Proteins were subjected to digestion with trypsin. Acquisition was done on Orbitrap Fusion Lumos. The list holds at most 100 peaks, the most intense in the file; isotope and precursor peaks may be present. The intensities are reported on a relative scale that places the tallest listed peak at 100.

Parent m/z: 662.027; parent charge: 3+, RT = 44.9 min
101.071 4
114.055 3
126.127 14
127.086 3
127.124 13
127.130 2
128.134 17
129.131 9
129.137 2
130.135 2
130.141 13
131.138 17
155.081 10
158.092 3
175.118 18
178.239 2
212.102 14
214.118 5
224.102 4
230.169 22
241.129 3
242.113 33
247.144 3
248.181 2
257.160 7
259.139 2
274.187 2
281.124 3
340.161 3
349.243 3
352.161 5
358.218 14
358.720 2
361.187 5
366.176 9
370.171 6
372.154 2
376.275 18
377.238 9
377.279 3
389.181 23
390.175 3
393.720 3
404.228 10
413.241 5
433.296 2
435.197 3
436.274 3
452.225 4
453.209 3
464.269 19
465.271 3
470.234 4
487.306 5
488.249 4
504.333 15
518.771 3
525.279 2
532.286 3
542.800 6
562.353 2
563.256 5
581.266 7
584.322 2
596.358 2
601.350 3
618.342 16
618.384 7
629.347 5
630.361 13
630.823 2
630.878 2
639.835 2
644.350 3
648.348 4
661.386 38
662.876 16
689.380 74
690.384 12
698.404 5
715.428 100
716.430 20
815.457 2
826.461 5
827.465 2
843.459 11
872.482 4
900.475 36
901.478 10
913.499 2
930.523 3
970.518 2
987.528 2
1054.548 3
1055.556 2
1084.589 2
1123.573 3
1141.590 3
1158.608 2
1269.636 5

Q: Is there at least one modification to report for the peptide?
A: Yes, record a TMT 6/10/11-plex tag on the N-terminus and a TMT 6/10/11-plex tag on K16.

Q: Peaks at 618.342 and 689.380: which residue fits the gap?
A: With a residue mass of 71.037, alanine (A) matches the gap of 71.038.

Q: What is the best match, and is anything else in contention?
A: (tmt)-FSPGAPGGPGSQPNQK(tmt) - 99%

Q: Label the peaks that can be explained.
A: 101.071 -> immonium Q, 126.127 -> reporter, 127.086 -> internal-PG-CO, 127.124 -> reporter, 127.130 -> reporter, 128.134 -> reporter, 129.131 -> reporter, 129.137 -> reporter, 130.135 -> reporter, 130.141 -> reporter, 131.138 -> reporter, 155.081 -> internal-PG, 212.102 -> internal-PN, 224.102 -> internal-SPG-H2O, 230.169 -> cleaved tag, 242.113 -> internal-SPG, 340.161 -> internal-QPN, 349.243 -> a(1), 358.218 -> y(4) 2+, 358.720 -> y(4) 2+ 13C, 366.176 -> internal-PGGPG, 370.171 -> internal-PGSQ, 376.275 -> y(1), 377.238 -> b(1), 377.279 -> y(1) 13C, 436.274 -> a(2), 453.209 -> internal-PGGPGS, 464.269 -> b(2), 465.271 -> b(2) 13C, 487.306 -> y(2)-NH3, 504.333 -> y(2), 542.800 -> y(8) 2+, 581.266 -> internal-PGSQPN, 601.350 -> y(3)-NH3, 618.342 -> b(4), 639.835 -> y(11)-NH3 2+, 648.348 -> y(11) 2+, 661.386 -> a(5), 689.380 -> b(5), 690.384 -> b(5) 13C, 698.404 -> y(4)-NH3, 715.428 -> y(4), 716.430 -> y(4) 13C, 815.457 -> a(7), 826.461 -> y(5)-NH3, 827.465 -> y(5)-NH3 13C, 843.459 -> b(7), 872.482 -> a(8), 900.475 -> b(8), 901.478 -> b(8) 13C, 913.499 -> y(6)-NH3, 930.523 -> y(6), 970.518 -> y(7)-NH3, 1054.548 -> b(10), 1055.556 -> b(10) 13C, 1084.589 -> y(8), 1123.573 -> b(11)-H2O, 1141.590 -> b(11), 1269.636 -> b(12)

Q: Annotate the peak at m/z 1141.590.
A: Identity of m/z 1141.590: b(11) - the first 11 residues (FSPGAPGGPGS), charge 1+.